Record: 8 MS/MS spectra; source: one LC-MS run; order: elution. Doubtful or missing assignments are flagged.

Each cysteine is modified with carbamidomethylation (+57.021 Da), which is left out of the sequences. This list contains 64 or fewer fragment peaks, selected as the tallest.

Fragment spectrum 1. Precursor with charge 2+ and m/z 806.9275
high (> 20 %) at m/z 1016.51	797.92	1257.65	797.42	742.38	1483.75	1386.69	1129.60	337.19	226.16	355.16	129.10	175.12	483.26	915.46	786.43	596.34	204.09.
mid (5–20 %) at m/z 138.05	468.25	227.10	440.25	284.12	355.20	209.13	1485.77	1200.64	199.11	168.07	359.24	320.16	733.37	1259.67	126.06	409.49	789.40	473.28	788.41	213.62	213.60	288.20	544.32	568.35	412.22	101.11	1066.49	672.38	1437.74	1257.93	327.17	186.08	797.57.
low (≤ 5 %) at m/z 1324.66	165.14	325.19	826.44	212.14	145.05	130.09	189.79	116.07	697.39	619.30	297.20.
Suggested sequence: KPEGAITENQANAIR via the M+1 peak [near certain]
Annotated peaks: a1 at 101.11 | y1 at 175.12 | int. PE-CO at 199.11 | b2-NH3 at 209.13 | b2 at 226.16 | int. PE at 227.10 | int. PEG at 284.12 | y2 at 288.20 | b3-H2O at 337.19 | b3 at 355.20 | y3 at 359.24 | b4 at 412.22 | int. PEGAI at 468.25 | y4 at 473.28 | b5 at 483.26 | y5 at 544.32 | a6 at 568.35 | b6 at 596.34 | y6 at 672.38 | b7 at 697.39 | y14-H2O++ at 733.37 | y14++ at 742.38 | y7 at 786.43 | p-H2O++ at 797.42 | p-NH3++ at 797.92 | b8 at 826.44 | y8 at 915.46 | y9 at 1016.51 | y10 at 1129.60 | y11 at 1200.64 | y12 at 1257.65 | b13 at 1324.66 | y13 at 1386.69 | b14 at 1437.74 | y14 at 1483.75

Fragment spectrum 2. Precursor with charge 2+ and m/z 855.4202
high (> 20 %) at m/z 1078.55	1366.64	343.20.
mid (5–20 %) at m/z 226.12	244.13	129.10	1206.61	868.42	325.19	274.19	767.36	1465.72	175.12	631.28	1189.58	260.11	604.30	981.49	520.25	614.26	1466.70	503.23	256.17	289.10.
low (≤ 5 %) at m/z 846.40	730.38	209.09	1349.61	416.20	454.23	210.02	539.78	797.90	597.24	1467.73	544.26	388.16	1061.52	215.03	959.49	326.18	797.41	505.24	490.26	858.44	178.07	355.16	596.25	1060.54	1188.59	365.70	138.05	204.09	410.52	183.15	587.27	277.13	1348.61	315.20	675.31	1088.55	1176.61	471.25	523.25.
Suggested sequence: DKVCQPLTYNSEVR via the M+1 peak [near certain]
Annotated peaks: y1 at 175.12 | b2-H2O at 226.12 | b2 at 244.13 | int. VC at 260.11 | y2 at 274.19 | int. CQ at 289.10 | a3 at 315.20 | b3-H2O at 325.19 | b3 at 343.20 | int. VCQ at 388.16 | y4 at 490.26 | b4 at 503.23 | y9++ at 539.78 | b9-H2O++ at 544.26 | y5-NH3 at 587.27 | y5 at 604.30 | b5-NH3 at 614.26 | b5 at 631.28 | y11-NH3++ at 675.31 | y6 at 767.36 | y13++ at 797.41 | y13++ iso1 at 797.90 | p-NH3++ at 846.40 | y7 at 868.42 | y8 at 981.49 | y9-H2O at 1060.54 | y9-NH3 at 1061.52 | y9 at 1078.55 | y10-H2O at 1188.59 | y10-NH3 at 1189.58 | y10 at 1206.61 | y11-H2O at 1348.61 | y11-NH3 at 1349.61 | y11 at 1366.64 | y12 at 1465.72

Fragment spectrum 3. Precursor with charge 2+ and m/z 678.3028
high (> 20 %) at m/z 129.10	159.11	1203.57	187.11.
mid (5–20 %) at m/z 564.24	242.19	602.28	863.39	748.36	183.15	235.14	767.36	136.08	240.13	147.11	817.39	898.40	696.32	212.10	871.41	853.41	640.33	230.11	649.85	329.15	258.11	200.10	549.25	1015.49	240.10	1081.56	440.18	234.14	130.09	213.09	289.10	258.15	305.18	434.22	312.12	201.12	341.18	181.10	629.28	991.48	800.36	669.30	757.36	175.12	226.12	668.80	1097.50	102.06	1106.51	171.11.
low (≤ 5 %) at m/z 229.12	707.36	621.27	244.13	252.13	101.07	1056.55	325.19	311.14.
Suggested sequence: QEAQMAFDEASK via the M+1 peak [near certain]
Annotated peaks: a1 at 101.07 | immonium E at 102.06 | y1-H2O at 129.10 | y1-NH3 at 130.09 | y1 at 147.11 | a2 at 230.11 | y2 at 234.14 | b2-H2O at 240.10 | b2 at 258.11 | y3 at 305.18 | b3-H2O at 311.14 | b3-NH3 at 312.12 | b3 at 329.15 | y4 at 434.22 | b4-NH3 at 440.18 | y5 at 549.25 | p-H2O++ at 668.80 | p-H2O++ iso1 at 669.30 | y6 at 696.32 | y7 at 767.36 | y8 at 898.40 | y10 at 1097.50

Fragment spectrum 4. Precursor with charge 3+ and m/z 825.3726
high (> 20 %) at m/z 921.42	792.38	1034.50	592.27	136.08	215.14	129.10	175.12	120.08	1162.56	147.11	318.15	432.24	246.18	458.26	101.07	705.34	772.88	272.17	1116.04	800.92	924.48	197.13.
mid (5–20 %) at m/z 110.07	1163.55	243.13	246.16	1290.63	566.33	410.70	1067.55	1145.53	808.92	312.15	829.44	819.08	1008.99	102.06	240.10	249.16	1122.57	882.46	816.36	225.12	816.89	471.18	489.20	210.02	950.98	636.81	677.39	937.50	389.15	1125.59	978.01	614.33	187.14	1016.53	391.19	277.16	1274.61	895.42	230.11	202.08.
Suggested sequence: ASNSEQTYNSTQQLESLCWAR via the M+1 peak [very likely]
Annotated peaks: immonium Q at 101.07 | immonium E at 102.06 | immonium Y at 136.08 | y1 at 175.12 | y2 at 246.16 | y3 at 432.24 | b5-H2O at 471.18 | b5 at 489.20 | y4 at 592.27 | y10-H2O++ at 636.81 | y5 at 705.34 | y6 at 792.38 | y7 at 921.42 | y8 at 1034.50 | y9-NH3 at 1145.53 | y9 at 1162.56 | y10 at 1290.63

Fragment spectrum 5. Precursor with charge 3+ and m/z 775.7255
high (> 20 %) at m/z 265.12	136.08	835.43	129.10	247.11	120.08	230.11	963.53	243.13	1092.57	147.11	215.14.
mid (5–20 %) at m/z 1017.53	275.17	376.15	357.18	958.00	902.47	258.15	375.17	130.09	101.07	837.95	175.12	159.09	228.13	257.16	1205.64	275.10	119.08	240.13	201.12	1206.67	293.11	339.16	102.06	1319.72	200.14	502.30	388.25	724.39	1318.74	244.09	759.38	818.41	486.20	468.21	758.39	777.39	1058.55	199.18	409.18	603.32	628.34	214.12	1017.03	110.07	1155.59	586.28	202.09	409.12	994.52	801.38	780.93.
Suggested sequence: EYTQENVE(me)LLEKGFENLQK [likely]; else EYTQE(me)NVELLEKGFENLQK [long shot]
Annotated peaks (top candidate): immonium Q at 101.07 | a1 at 102.06 | immonium F at 120.08 | y1-H2O at 129.10 | y1-NH3 at 130.09 | immonium Y at 136.08 | y1 at 147.11 | int. NL-CO at 200.14 | int. NV at 214.12 | int. VE(me)-CO at 215.14 | int. NL at 228.13 | int. TQ at 230.11 | int. VE(me) at 243.13 | int. EN at 244.09 | y2-H2O at 257.16 | y2-NH3 at 258.15 | a2 at 265.12 | b2-H2O at 275.10 | y2 at 275.17 | b2 at 293.11 | int. NVE(me)-H2O at 339.16 | int. NVE(me) at 357.18 | b3-H2O at 376.15 | y3 at 388.25 | y4 at 502.30 | y10++ at 603.32 | y13++ at 780.93 | y7-NH3 at 818.41 | y7 at 835.43 | y14++ at 837.95 | y15++ at 902.47 | y16-NH3++ at 958.00 | y8 at 963.53 | y17++ at 1017.03 | y17++ iso1 at 1017.53 | y9 at 1092.57 | y10 at 1205.64 | y11 at 1318.74

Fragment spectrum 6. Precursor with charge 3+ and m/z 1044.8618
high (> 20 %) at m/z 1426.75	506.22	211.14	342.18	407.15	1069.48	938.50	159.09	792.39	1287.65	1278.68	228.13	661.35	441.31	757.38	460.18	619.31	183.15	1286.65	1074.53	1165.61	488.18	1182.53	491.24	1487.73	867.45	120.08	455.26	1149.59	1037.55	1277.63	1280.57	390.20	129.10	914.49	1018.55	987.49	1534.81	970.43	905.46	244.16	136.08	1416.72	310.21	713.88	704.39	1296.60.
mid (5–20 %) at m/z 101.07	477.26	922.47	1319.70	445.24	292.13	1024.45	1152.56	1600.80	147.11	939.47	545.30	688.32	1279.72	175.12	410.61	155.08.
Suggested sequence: DYQVLP(ox)GMSENPSVAVPGVVSTVVQDSPNK via the M+3 peak [toss-up]; else DYQVLPGM(ox)SENPSVAVPGVVSTVVQDSPNK via the M+3 peak [long shot]
Annotated peaks (top candidate): immonium Q at 101.07 | y1-H2O at 129.10 | immonium Y at 136.08 | y1 at 147.11 | b3 at 407.15 | y4 at 445.24 | b4 at 506.22 | b5 at 619.31 | y6 at 688.32 | y14++ at 713.88 | y10 at 1074.53 | y14 at 1426.75

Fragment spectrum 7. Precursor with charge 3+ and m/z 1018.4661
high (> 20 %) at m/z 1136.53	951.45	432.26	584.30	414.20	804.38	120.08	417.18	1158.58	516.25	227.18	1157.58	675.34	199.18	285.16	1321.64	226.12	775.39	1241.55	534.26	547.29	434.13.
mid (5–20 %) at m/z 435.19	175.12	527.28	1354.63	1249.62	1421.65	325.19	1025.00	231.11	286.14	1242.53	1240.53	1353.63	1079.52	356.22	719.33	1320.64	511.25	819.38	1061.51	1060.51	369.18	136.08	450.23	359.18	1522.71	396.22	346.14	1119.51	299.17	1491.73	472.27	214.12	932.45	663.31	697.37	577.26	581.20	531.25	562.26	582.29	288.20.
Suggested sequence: ADFTVIDGLQ(deam)YFCTGDIGQFEQDGSLR [very likely]
Annotated peaks: immonium F at 120.08 | immonium Y at 136.08 | y1 at 175.12 | int. IDG at 286.14 | y2 at 288.20 | int. IGQ at 299.17 | int. DIGQ at 414.20 | b4-H2O at 417.18 | y4 at 432.26 | int. CTGD at 434.13 | b4 at 435.19 | b5-H2O at 516.25 | y9-H2O++ at 531.25 | b5 at 534.26 | y6 at 675.34 | y7 at 804.38 | b8 at 819.38 | y8 at 951.45 | b10 at 1061.51 | y9 at 1079.52 | y10-NH3 at 1119.51 | y10 at 1136.53 | y11 at 1249.62 | b12-H2O at 1353.63 | b12-NH3 at 1354.63 | y13 at 1421.65 | y14 at 1522.71

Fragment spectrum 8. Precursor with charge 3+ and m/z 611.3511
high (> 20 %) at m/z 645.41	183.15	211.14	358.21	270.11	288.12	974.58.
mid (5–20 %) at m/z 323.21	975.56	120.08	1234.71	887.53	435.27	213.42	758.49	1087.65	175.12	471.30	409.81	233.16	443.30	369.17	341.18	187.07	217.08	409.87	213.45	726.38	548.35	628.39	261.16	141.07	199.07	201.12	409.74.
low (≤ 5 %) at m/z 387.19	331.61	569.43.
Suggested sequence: ADTVPIFLSEIPLLFR via the M+1 peak [near certain]
Annotated peaks: immonium F at 120.08 | y1 at 175.12 | int. PI-CO at 183.15 | b2 at 187.07 | int. DT-H2O at 199.07 | int. TV at 201.12 | int. PI at 211.14 | int. DT at 217.08 | int. IF-CO at 233.16 | int. IF at 261.16 | b3-H2O at 270.11 | b3 at 288.12 | y5++ at 323.21 | int. PIF at 358.21 | b4-H2O at 369.17 | b4 at 387.19 | y3 at 435.27 | int. PIFL at 471.30 | y4 at 548.35 | y5 at 645.41 | b7-H2O at 726.38 | y6 at 758.49 | y7 at 887.53 | y9 at 1087.65 | y10 at 1234.71

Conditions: The sample is from Dreissena rostriformis bugensis. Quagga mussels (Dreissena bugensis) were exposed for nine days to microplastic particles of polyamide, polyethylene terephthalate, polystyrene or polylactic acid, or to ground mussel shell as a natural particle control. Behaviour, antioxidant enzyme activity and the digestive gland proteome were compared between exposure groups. The sample: material: digestive gland. The proteins had been digested by trypsin. Acquired on Q Exactive HF-X.